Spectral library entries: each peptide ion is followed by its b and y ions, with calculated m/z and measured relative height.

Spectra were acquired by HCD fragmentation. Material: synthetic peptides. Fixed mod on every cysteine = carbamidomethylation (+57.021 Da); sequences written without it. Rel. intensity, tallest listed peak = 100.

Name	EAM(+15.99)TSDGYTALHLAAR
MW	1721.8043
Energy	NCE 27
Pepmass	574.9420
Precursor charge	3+
ion 175.119: 3.0 y1+ / ion 201.087: 5.0 b2+ / ion 246.156: 4.0 y2+ / ion 284.172: 6.0 y5++ /
ion 317.193: 9.0 y3+ / ion 340.714: 4.0 y6++ / ion 348.122: 7.0 b3+ / ion 376.232: 5.0 y7++ /
ion 426.756: 16.0 y8++ / ion 430.277: 13.0 y4+ / ion 536.799: 42.0 y10++ / ion 567.336: 28.0 y5+ /
ion 594.312: 67.0 y11++ / ion 637.828: 100.0 y12++ / ion 680.420: 12.0 y6+ / ion 688.352: 94.0 y13++ /
ion 751.457: 12.0 y7+ / ion 761.870: 17.0 y14++ / ion 797.388: 1.0 y15++ / ion 852.505: 20.0 y8+ /
ion 1015.568: 2.0 y9+ / ion 1072.590: 3.0 y10+ / ion 1187.617: 2.0 y11+

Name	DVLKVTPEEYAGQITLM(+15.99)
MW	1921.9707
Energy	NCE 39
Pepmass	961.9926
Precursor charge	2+
ion 166.053: 100.0 y1+ / ion 215.103: 24.0 b2+ / ion 279.137: 43.0 y2+ / ion 328.187: 11.0 b3+ /
ion 380.185: 11.0 y3+ / ion 456.282: 7.0 b4+ / ion 493.269: 3.0 y4+ / ion 506.271: 5.0 b9++ /
ion 555.350: 21.0 b5+ / ion 656.398: 22.0 b6+ / ion 882.493: 5.0 b8+ / ion 1011.536: 19.0 b9+ /
ion 1174.599: 3.0 b10+

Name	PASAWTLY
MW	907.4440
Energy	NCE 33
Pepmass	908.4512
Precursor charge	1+
ion 169.097: 24.0 b2+ / ion 182.081: 3.0 y1+ / ion 256.129: 60.0 b3+ / ion 295.165: 11.0 y2+ /
ion 327.166: 100.0 b4+ / ion 396.213: 3.0 y3+ / ion 513.246: 40.0 b5+ / ion 582.292: 4.0 y4+ /
ion 614.293: 36.0 b6+ / ion 727.377: 11.0 b7+

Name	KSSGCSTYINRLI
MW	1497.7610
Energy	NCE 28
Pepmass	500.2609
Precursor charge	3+
ion 132.102: 8.0 y1+ / ion 216.134: 1.0 b2+ / ion 245.186: 2.0 y2+ / ion 260.613: 3.0 b5++ /
ion 303.166: 1.0 b3+ / ion 314.711: 12.0 y5++ / ion 354.653: 2.0 b7++ / ion 360.188: 3.0 b4+ /
ion 396.242: 7.0 y6++ / ion 401.287: 7.0 y3+ / ion 436.184: 1.0 b8++ / ion 515.330: 100.0 y4+ /
ion 520.218: 15.0 b5+ / ion 607.250: 11.0 b6+ / ion 627.798: 10.0 b11++ / ion 628.414: 91.0 y5+ /
ion 684.340: 7.0 b12++ / ion 708.298: 32.0 b7+ / ion 791.477: 44.0 y6+ / ion 871.361: 21.0 b8+ /
ion 892.525: 4.0 y7+

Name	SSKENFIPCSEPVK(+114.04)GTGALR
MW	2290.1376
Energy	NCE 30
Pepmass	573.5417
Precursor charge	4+
ion 175.071: 1.0 b2+ / ion 175.119: 5.0 y1+ / ion 288.203: 2.0 y2+ / ion 303.166: 1.0 b3+ /
ion 347.164: 5.0 b6++ / ion 359.240: 1.0 y3+ / ion 408.738: 7.0 y7++ / ion 416.262: 6.0 y4+ /
ion 432.209: 3.0 b4+ / ion 452.232: 2.0 b8++ / ion 495.921: 7.0 y13+++ / ion 506.799: 17.0 y9++ /
ion 517.309: 4.0 y5+ / ion 546.252: 9.0 b5+ / ion 574.331: 59.0 y6+ / ion 693.320: 66.0 b6+ /
ion 694.851: 7.0 y12++ / ion 735.376: 3.0 y19+++ / ion 743.378: 100.0 y13++ / ion 806.404: 10.0 b7+ /
ion 816.469: 11.0 y7+ / ion 915.537: 2.0 y8+ / ion 1012.590: 33.0 y9+ / ion 1141.632: 3.0 y10+ /
ion 1228.664: 13.0 y11+ / ion 1388.695: 1.0 y12+

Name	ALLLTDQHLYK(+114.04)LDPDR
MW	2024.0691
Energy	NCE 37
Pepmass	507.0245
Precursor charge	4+
ion 175.119: 23.0 y1+ / ion 185.128: 22.0 b2+ / ion 194.103: 4.0 y3++ / ion 290.146: 3.0 y2+ /
ion 298.213: 4.0 b3+ / ion 387.199: 100.0 y3+ / ion 502.226: 13.0 y4+ / ion 510.759: 1.0 y7++ /
ion 615.310: 14.0 y5+ / ion 635.831: 7.0 y9++ / ion 699.860: 2.0 y10++ / ion 757.373: 5.0 y11++ /
ion 807.897: 10.0 y12++ / ion 857.448: 9.0 y6+ / ion 864.439: 4.0 y13++ / ion 1020.511: 19.0 y7+ /
ion 1133.595: 13.0 y8+ / ion 1270.654: 4.0 y9+

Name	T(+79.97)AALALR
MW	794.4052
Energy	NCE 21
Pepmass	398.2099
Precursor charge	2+
ion 175.119: 4.0 y1+ / ion 236.666: 4.0 y4++ / ion 253.058: 5.0 b2+ / ion 272.184: 3.0 y5++ /
ion 288.203: 6.0 y2+ / ion 307.703: 19.0 y6++ / ion 324.096: 8.0 b3+ / ion 359.240: 38.0 y3+ /
ion 472.324: 100.0 y4+ / ion 543.361: 76.0 y5+ / ion 614.398: 61.0 y6+

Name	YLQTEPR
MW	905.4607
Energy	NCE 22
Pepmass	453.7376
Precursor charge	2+
ion 272.172: 19.0 y2+ / ion 277.155: 41.0 b2+ / ion 315.664: 21.0 y5++ / ion 372.206: 8.0 y6++ /
ion 401.214: 6.0 y3+ / ion 405.213: 11.0 b3+ / ion 502.262: 38.0 y4+ / ion 506.261: 2.0 b4+ /
ion 630.321: 100.0 y5+ / ion 635.304: 2.0 b5+ / ion 743.405: 9.0 y6+